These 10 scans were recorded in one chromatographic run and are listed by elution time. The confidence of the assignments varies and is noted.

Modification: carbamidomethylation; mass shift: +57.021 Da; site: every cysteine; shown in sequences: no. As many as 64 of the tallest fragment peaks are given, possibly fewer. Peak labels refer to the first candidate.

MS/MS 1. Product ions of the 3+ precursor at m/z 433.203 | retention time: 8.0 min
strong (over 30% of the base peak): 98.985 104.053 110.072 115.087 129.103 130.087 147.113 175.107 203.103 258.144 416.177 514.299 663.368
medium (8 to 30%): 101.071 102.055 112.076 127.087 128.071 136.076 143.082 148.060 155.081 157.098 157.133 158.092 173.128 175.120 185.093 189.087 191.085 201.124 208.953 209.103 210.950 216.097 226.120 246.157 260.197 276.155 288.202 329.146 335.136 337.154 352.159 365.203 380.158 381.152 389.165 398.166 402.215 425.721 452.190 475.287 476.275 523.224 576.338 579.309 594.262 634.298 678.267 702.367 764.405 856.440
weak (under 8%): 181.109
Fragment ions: none
Plausible peptides: no reliable match
Precursor neutral mass: 1296.587 Da

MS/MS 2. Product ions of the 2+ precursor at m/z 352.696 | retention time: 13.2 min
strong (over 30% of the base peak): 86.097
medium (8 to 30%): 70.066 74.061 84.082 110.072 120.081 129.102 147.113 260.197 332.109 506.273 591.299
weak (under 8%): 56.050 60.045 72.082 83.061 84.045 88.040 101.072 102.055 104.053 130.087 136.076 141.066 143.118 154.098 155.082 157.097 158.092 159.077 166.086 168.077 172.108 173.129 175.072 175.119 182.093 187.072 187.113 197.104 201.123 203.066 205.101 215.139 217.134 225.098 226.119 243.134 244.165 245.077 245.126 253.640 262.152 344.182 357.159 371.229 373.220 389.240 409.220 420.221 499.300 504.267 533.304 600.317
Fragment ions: none
Plausible peptides: none found
Precursor neutral mass: 703.377 Da

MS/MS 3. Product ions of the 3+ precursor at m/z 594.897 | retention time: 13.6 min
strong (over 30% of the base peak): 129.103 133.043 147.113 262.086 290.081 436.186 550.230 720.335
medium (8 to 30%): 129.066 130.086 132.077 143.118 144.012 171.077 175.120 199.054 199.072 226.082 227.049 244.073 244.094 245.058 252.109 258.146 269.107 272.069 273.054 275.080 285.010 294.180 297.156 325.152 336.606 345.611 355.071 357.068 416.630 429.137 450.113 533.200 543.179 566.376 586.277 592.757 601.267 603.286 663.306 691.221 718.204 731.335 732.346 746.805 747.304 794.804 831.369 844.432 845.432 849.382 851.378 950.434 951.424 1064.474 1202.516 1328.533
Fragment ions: none
Plausible peptides: unassigned
Precursor neutral mass: 1781.669 Da

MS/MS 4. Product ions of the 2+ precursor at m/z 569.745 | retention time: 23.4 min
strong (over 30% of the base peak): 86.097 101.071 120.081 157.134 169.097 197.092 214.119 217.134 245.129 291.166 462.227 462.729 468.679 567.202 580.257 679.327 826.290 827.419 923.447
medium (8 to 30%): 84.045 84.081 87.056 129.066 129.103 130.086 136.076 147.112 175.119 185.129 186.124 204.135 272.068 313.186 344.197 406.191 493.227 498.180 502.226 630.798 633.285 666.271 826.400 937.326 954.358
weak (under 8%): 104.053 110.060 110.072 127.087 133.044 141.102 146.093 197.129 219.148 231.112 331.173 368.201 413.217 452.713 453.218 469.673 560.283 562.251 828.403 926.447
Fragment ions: none
Plausible peptides: no reliable match
Precursor neutral mass: 1137.475 Da
Some peaks fit a peptide that may have been co-isolated: VNPFVSSDSGK, charge 2, m/z 568.78; its peaks: y(1) = 147.112, y(2) = 204.135, b(2) = 214.119, y(3) = 291.166, y(4) = 406.191, y(5) = 493.227, y(6) = 580.257, y(7) = 679.327, y(8) = 826.400, y(9) = 923.447

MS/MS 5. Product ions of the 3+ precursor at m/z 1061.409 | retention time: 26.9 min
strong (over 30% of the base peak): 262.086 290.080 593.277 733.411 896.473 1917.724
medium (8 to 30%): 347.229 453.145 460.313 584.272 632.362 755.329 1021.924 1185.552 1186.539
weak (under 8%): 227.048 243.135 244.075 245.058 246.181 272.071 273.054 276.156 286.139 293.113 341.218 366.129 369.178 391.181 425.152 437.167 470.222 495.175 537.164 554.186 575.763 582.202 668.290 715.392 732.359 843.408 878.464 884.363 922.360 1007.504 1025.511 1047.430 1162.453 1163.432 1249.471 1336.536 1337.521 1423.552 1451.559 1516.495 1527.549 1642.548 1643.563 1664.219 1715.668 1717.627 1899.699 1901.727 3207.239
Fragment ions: none
Plausible peptides: unknown
Precursor neutral mass: 3181.205 Da

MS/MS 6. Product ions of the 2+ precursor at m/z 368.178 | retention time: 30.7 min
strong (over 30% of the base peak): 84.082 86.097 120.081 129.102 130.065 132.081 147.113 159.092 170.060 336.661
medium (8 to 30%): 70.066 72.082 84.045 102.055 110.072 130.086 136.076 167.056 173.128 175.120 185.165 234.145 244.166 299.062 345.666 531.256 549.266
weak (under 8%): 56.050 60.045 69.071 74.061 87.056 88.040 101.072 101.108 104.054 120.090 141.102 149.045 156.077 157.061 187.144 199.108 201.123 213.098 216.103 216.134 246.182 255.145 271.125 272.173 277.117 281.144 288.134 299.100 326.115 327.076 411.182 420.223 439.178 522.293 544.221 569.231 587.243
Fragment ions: none
Plausible peptides: unidentified
Precursor neutral mass: 734.341 Da

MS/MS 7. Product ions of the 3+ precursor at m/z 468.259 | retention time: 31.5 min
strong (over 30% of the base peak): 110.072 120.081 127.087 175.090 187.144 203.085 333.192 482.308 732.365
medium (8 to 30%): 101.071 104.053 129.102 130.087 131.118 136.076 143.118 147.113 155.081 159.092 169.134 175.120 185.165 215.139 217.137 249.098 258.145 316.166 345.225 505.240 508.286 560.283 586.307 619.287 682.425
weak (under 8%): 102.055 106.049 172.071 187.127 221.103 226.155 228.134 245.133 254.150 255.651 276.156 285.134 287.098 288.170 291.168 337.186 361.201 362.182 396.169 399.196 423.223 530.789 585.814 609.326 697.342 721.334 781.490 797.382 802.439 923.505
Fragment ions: none
Plausible peptides: not identified
Precursor neutral mass: 1401.755 Da

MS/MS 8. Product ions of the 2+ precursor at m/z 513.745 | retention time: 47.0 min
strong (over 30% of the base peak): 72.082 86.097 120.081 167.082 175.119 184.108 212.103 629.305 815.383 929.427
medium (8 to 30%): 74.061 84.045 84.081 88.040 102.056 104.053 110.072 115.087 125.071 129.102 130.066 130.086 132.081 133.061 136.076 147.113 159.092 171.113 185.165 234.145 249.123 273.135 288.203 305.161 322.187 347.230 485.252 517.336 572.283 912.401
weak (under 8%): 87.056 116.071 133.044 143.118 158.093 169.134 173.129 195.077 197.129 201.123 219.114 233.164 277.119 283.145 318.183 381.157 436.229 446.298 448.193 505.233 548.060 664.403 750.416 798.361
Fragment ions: none
Plausible peptides: no reliable match
Precursor neutral mass: 1025.475 Da

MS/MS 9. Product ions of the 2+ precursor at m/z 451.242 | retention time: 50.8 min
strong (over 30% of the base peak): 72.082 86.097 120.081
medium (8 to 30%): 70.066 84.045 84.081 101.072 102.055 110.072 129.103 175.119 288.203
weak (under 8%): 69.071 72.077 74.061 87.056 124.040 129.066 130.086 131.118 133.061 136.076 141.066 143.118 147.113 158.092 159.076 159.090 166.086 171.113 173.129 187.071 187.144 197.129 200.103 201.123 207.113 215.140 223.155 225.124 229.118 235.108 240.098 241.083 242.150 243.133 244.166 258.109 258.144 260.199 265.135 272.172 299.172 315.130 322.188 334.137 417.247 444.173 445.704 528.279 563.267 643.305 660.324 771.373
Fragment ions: none
Plausible peptides: unidentified
Precursor neutral mass: 900.469 Da

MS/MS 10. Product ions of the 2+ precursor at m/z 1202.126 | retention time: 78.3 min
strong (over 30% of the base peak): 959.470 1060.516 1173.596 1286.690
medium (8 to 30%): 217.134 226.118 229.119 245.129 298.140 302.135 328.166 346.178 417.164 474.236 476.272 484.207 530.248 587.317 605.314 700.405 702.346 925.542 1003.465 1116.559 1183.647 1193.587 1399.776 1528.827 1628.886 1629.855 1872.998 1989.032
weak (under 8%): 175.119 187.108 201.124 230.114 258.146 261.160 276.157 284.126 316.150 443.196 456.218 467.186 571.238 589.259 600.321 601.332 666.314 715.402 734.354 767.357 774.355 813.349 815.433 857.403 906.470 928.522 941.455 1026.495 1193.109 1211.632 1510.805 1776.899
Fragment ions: none
Plausible peptides: no peptide assigned
Precursor neutral mass: 2402.237 Da

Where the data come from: Apparently 1 µg total protein injected on a Q Exactive with a 12 cm column at room temperature; acetic acid may have been used in extraction. Protease for the digest: trypsin. Fragmentation was carried out by HCD.